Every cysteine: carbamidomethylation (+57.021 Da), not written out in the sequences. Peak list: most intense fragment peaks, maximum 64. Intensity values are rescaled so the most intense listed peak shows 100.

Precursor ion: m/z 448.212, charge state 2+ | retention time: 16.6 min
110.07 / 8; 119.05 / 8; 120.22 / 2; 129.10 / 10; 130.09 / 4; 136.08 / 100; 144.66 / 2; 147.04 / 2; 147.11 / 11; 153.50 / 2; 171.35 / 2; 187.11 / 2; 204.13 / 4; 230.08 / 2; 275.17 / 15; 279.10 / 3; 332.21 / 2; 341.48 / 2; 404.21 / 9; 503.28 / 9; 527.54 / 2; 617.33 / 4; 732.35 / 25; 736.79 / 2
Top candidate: YN(deam)NVEAGK
Confidence in the match: 0.99
Intensity explained: 85%; Species: Homo sapiens; Neutral mass: 894.409 Da; Order not fixed by the main ion series: none
Fragment ions: y1-18 = 129.10, y1-17 = 130.09, imm Y = 136.08, y1 = 147.11, y2-17 = 187.11, y2 = 204.13, N(deam)N internal = 230.08, y3 = 275.17, b2 = 279.10, y4 = 404.21, y5 = 503.28, y6 = 617.33, y7 = 732.35

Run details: Derived from Homo sapiens. Experimental condition: method: Q Exactive, LC-MS/MS. The digestion used trypsin. MS2 fragmentation method: HCD.